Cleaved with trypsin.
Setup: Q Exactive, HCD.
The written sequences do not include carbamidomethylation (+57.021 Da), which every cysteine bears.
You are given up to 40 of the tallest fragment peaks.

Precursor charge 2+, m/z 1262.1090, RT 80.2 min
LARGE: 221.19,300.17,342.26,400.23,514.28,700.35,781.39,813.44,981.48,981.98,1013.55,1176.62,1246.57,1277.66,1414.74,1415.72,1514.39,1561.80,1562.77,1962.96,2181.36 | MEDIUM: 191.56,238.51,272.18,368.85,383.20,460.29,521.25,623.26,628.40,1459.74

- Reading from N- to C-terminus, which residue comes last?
  Arginine (R).

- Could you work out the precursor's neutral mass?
  2522.203 Da [(m/z − 1.00728) × 2].

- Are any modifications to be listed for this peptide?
  No.

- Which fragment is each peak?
  400.23 y3, 514.28 y4, 700.35 y5, 813.44 y6, 1013.55 y8, 1176.62 y9, 1277.66 y10, 1414.74 y11, 1561.80 y12, 781.39 y12^2, 981.48 y16^2, 300.17 b2, 1246.57 b10, 383.20 y3-17, 272.18 a2, 981.98 y16^2 13C

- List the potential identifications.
  LWFDPTSDFHTYSILWNPQR
P(correct): 99%

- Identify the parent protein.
  Probable xyloglucan endotransglucosylase/hydrolase protein 23 (XTH23, Q38910, Arabidopsis thaliana), residues 134 to 153 (not unique: other genes encoding it, 2).

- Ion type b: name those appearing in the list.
  b2 and b10.

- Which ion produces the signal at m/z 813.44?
  Assignment for m/z 813.44: y6, i.e. the last 6 residues (LWNPQR), charge 1+.

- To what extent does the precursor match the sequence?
  With a calculated m/z of 1262.1082, the error comes to +0.6 ppm.